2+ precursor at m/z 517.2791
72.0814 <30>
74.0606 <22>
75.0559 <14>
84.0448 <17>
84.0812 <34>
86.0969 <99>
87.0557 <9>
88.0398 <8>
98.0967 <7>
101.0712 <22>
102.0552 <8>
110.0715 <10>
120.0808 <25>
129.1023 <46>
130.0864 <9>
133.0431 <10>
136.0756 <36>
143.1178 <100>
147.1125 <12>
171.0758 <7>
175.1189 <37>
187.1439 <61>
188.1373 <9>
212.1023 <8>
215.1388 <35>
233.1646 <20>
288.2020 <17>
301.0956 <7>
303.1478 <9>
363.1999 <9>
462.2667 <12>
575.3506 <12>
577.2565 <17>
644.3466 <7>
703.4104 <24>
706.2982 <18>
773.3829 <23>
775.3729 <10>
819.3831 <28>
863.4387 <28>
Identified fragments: 175.12 -> y1 +R, 363.20 -> y3 +ST, 462.27 -> y4 +V, 575.35 -> y5 +I, 703.41 -> y6 +Q, 863.44 -> y7 +C(cam), 143.12 -> a1, 303.15 -> a2, 72.08 -> Imm-V, 74.06 -> Imm-T, 84.04 -> Imm-Q-NH3, 86.10 -> Imm-L/I, 101.07 -> Imm-Q, 133.04 -> Imm-C(cam)
Best candidate: (cam)-IC(cam)QIVSTR
Probability: 90%
Alternative assignments: n/a
Calculated monoisotopic mass: 1032.5386 Da
Precursor mass error: +4.9 ppm
Backbone bonds with an ion: 6 of 7
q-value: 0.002
Species: Homo sapiens

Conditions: Biological source: Homo sapiens. Sample details: strain: HepG2; material: cell lysate; genotype: stable expression of FLAG-tagged CAD; treatment: pull-down with bait FLAG-CAD; extract: anti-FLAG M2 affinity purification, on-bead tryptic digest. Proteins were proteolysed with trypsin. These are HCD spectra acquired on Q Exactive.